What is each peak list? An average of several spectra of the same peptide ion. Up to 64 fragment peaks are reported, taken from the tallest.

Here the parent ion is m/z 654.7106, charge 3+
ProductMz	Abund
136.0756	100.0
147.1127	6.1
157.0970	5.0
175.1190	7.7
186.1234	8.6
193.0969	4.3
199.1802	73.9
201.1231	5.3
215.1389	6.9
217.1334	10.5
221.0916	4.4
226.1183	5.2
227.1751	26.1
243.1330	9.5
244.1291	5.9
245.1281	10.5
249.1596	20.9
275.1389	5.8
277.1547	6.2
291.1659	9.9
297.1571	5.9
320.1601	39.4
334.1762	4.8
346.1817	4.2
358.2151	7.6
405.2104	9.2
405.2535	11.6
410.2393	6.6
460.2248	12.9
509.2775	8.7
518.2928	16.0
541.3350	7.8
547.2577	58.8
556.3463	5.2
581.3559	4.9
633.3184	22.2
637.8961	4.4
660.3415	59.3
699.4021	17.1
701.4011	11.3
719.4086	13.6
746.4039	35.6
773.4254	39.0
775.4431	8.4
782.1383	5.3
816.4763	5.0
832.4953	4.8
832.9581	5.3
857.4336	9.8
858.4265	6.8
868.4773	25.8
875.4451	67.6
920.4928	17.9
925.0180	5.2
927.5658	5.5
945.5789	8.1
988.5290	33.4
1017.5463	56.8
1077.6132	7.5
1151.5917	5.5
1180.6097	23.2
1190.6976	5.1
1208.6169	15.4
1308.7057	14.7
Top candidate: IIADKIKYPFLLSNGNR (99%)
Molecular formula: C91H148N24O24 | Theoretical neutral mass: 1961.1098 Da | Matched intensity: 58% | Residues the ladder does not order: G15-N16
Assignments: 175.12 y1, 346.18 y3, 460.22 y4, 547.26 y5, 660.34 y6, 773.43 y7, 920.49 y8, 1017.55 y9, 509.28 y9++, 1180.61 y10, 1308.71 y11, 775.44 y13++, 832.96 y14++, 868.48 y15++, 925.02 y16++, 227.18 b2, 541.34 b5, 945.58 b8, 927.57 b8-H2O, 199.18 a2, 201.12 internal LS, 217.13 internal PF-CO, 244.13 internal DK, 245.13 internal PF, 358.22 internal PFL, 405.25 internal IKY, 136.08 immonium Y

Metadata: The sample was sourced from Escherichia coli. Fragmentation = HCD.